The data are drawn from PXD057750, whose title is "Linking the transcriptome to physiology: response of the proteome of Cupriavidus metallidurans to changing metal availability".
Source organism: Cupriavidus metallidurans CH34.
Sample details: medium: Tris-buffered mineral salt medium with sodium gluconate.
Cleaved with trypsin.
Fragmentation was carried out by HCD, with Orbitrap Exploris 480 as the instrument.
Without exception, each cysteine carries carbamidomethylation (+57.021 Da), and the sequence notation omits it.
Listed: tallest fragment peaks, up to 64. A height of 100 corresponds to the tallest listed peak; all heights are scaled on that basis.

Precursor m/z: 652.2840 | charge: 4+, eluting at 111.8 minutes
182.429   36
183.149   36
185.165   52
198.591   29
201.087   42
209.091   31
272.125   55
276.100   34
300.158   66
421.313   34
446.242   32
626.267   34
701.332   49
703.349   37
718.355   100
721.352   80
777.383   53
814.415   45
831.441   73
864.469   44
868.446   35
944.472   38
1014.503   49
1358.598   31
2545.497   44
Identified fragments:
721.35	y8
703.35	y8-H2O
276.10	b2
446.24	y5
Ranking:
1) M[Oxidation]QEEGDFDHFEPIFFSTSNAGGK (low, 60%)
Measured neutral mass: 2605.107 Da